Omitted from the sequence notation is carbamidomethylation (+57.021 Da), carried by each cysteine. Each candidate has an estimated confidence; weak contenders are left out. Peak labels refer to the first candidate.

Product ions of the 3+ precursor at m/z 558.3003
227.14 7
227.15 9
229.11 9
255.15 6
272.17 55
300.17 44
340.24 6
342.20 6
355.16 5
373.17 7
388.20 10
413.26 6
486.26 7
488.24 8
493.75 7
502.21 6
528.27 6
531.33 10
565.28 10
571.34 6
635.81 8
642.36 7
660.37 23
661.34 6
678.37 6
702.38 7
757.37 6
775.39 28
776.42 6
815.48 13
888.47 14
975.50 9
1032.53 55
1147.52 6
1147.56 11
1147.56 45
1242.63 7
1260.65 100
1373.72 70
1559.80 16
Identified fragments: 531.33 y_4, 660.37 y_5, 775.39 y_6, 388.20 y_6++, 888.47 y_7, 975.50 y_8, 1032.53 y_9, 1147.56 y_10, 1260.65 y_11, 1373.72 y_12, 1559.80 y_13, 300.17 b_2, 413.26 b_3, 642.36 y_5-H2O, 757.37 y_6-H2O, 565.28 y_10-H2O++, 1242.63 y_11-H2O, 678.37 y_12-H2O++, 272.17 a_2, 342.20 int LLD, 373.17 int LDGS, 486.26 int EEKV, 502.21 int DEEK
Interpretation: LWLLDGSLDEEKVR - confident, 99%
Precursor error: -2.5 ppm
Share of listed intensity explained: 81%
Cleavages seen: 10 of 13
Protein's organism: Caulobacter vibrioides
Precursor neutral mass: 1671.879 Da
Order taken from the database: E11-R14

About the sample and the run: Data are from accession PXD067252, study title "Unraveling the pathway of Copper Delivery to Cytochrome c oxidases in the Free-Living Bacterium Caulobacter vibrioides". Organism: Caulobacter vibrioides NA1000. Conditions of this sample: strain: NA1000; material: whole cells. Digested with trypsin. The peptides were measured on timsTOF Pro.